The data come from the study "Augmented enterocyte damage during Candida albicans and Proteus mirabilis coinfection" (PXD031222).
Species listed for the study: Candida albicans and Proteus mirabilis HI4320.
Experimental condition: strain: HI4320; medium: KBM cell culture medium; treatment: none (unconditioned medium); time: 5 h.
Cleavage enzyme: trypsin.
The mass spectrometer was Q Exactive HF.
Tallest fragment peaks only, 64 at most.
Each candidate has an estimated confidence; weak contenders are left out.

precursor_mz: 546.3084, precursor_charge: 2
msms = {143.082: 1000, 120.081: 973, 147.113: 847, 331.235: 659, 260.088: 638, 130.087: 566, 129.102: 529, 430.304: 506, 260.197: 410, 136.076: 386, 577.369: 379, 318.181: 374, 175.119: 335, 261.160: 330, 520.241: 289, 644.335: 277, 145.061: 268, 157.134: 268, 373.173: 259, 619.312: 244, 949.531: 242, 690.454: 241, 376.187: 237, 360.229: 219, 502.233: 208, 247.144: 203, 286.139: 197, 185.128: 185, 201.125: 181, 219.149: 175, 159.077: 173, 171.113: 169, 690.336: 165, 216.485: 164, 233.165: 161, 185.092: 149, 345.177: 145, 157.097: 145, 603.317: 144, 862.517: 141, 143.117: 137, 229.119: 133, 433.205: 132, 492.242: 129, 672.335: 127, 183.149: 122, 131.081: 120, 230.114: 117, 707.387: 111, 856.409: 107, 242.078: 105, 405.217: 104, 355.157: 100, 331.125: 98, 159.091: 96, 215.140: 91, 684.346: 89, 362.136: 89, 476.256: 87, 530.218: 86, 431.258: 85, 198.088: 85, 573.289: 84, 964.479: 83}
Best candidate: AASGDLFVAIK - near certain, 99%
Chemical formula: C50H82N12O15
Theoretical neutral mass: 1090.6023 Da
Precursor error: -0.0 ppm
Bond coverage: 8 of 10
Source protein: UDP-N-acetylmuramoyl-L-alanyl-D-glutamate--2,6-diaminopimelate ligase (murE, B4F116)
Taxon: Proteus mirabilis
Marked peaks: F immonium = 120.081; y1-H2O = 129.102; y1-NH3 = 130.087; b2 = 143.082; y1 = 147.113; b3 = 230.114; int SGD-H2O = 242.078; int SGD = 260.088; y2 = 260.197; int GDL = 286.139; int FVA = 318.181; int ASGD = 331.125; y3 = 331.235; int LFV = 360.229; int SGDL = 373.173; int DLF = 376.187; y4 = 430.304; y5 = 577.369; y6 = 690.454; y8 = 862.517; y9 = 949.531